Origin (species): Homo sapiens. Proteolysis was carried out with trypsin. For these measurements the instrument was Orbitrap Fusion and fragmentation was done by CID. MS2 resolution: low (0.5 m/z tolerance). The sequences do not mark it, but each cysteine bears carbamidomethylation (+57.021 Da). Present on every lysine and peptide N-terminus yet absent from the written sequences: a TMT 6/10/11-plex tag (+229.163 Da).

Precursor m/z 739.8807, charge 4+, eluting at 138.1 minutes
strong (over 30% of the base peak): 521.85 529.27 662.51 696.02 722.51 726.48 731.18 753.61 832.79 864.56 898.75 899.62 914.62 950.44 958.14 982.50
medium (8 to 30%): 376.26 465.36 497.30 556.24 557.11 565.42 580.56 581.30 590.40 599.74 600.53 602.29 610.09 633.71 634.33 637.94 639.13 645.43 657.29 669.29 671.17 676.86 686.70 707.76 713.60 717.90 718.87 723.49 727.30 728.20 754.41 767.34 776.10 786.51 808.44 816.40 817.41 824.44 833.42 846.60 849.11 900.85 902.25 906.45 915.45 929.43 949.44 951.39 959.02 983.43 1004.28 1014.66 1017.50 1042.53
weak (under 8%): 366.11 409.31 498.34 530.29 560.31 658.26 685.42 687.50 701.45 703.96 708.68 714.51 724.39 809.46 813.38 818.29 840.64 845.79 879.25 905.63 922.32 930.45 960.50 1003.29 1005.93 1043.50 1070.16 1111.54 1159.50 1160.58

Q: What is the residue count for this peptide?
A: It has 23 residues.

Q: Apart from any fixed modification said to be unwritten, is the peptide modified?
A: Modifications to report: none.

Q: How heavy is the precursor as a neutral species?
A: 2955.494 Da. Working: subtract the proton mass 1.00728 from the m/z, then multiply by 4.

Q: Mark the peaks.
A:
mz,ion
376.26,y1
590.40,y8++
662.51,y10++
726.48,y11++
776.10,y12++
832.79,y13++
914.62,y14++
958.14,y15++
602.29,b4
701.45,b5
816.40,b6
929.43,b7
1042.53,b8
703.96,b11++
753.61,b12++
982.50,b17++
1111.54,b9-H2O
930.45,b7 isotope
1043.50,b8 isotope

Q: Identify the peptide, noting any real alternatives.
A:
1. ADSVVDLLSYNVQGSGETTYDHK (confidence 99%)

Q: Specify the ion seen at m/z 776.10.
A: That's y12++ at m/z 776.10, in other words the last 12 residues (VQGSGETTYDHK), charge 2+.